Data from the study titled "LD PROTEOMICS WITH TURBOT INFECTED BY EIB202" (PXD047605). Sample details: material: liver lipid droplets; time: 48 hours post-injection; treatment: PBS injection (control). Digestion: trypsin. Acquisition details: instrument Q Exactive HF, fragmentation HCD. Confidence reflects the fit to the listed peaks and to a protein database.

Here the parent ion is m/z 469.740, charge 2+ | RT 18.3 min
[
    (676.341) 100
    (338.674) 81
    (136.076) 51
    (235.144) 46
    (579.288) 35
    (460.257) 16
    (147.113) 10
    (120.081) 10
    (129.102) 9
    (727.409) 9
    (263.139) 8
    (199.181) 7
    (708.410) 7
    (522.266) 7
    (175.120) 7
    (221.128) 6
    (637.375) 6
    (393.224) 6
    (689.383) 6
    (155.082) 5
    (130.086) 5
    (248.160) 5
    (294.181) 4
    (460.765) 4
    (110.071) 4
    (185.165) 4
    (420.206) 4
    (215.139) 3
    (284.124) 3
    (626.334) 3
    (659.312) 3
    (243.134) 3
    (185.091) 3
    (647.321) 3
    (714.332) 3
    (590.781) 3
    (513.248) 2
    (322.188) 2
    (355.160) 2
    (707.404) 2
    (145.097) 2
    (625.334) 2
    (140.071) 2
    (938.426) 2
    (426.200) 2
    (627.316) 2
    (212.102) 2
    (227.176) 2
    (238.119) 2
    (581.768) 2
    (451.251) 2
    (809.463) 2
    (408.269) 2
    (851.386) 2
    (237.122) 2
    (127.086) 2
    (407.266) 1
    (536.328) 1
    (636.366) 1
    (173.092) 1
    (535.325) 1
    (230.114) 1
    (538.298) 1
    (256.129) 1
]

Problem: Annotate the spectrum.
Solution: 175.120 y1, 322.188 y2, 393.224 y3, 522.266 y4, 579.288 y5, 676.341 y6, 338.674 y6^2, 420.206 y7^2, 263.139 b2, 659.312 y6-17, 235.144 a2, 127.086 PG-28 internal, 155.082 PG internal, 284.124 PGE internal, 355.160 PGEA internal, 120.081 immonium F, 136.076 immonium Y

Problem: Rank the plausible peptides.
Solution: VYPGEAFR (confidence 99%)

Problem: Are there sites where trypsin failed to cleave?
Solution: None present.